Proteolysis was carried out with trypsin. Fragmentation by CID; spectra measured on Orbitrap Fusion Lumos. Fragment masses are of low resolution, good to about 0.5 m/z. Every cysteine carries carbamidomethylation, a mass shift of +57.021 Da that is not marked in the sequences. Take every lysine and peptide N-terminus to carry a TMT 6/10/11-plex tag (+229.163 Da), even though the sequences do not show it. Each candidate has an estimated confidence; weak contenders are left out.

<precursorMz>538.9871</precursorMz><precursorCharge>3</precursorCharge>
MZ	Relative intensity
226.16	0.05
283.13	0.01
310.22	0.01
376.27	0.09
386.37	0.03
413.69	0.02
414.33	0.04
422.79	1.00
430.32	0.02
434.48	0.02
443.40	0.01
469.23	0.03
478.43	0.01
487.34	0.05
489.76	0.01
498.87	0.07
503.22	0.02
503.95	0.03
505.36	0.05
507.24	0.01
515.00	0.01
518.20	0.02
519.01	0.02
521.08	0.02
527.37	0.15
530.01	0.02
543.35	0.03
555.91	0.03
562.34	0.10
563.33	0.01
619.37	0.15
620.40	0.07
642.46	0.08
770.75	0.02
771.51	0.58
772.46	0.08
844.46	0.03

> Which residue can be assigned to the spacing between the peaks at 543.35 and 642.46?
Here the gap is 99.11, a match for valine (V) with its residue mass of 99.07.

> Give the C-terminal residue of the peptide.
It is lysine (K).

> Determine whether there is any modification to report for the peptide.
No modification to report.

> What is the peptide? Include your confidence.
TVIVEPQGGEK
Est. probability: 0.99

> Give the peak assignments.
422.79 -> y6++, 771.51 -> b5, 527.37 -> b8++, 619.37 -> y4, 562.34 -> y3, 376.27 -> y1, 772.46 -> b5 isotope, 642.46 -> b4, 498.87 -> b7++, 505.36 -> y2, 543.35 -> b3, 555.91 -> b9++, 844.46 -> y6, 386.37 -> b5++, 430.32 -> b2, 563.33 -> y3 isotope

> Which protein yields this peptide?
Fanconi anemia group J protein (BRIP1, Q9BX63), residues 722 to 732.

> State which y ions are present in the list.
y1, y2, y3, y4 and y6.

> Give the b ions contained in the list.
b2, b3, b4, b5, b7, b8 and b9.

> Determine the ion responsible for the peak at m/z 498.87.
mz=498.87; ion=b7++; description=the first 7 residues (TVIVEPQ), charge 2+